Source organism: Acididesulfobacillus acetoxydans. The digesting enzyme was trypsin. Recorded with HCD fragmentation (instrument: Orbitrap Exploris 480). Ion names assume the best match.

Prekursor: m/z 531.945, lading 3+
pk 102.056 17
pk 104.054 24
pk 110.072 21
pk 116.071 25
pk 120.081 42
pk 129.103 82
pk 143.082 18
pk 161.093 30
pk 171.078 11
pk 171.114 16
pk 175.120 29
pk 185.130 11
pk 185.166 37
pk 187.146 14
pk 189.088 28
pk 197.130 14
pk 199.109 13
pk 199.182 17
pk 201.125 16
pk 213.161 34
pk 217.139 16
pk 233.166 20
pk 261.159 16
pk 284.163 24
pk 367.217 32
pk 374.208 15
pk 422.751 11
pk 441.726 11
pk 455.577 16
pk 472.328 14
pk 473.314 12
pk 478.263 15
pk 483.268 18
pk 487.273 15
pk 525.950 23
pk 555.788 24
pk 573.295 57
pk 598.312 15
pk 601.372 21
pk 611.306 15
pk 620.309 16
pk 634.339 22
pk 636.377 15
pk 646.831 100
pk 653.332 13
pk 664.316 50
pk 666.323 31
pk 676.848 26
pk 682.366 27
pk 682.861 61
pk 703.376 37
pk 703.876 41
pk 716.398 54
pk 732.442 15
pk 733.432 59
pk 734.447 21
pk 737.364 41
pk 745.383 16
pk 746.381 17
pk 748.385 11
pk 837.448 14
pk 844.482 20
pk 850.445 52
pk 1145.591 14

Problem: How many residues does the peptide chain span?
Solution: 14 residues in total.

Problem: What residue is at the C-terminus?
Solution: Arginine, written R.

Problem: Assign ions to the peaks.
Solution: [(175.120, "y1 +R"), (472.328, "y4 +VVV"), (601.372, "y5 +E"), (716.398, "y6 +D"), (844.482, "y7 +K"), (422.751, "y7^2"), (487.273, "y8^2 +E"), (1145.591, "y10 +GD"), (573.295, "y10^2"), (646.831, "y11^2 +F"), (703.376, "y12^2 +L"), (189.088, "b2 +ST"), (478.263, "y8-18^2"), (745.383, "y13-17^2"), (171.078, "b2-18"), (284.163, "b3-18"), (161.093, "a2"), (525.950, "precursor-18^3"), (102.056, "imm(E)"), (120.081, "imm(F)"), (703.876, "y12^2 13C")]

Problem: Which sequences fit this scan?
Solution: STLFGDEKDEVVVR
How sure: almost certain, 99%

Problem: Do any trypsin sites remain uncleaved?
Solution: missed=1; after K8.

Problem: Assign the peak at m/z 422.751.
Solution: You are looking at y7^2 at m/z 422.751, which corresponds to the last 7 residues (KDEVVVR), charge 2+.

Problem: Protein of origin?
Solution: Arginine--tRNA ligase (argS, A0A8S0W6D8), residues 299 to 312.

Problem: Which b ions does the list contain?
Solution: b2.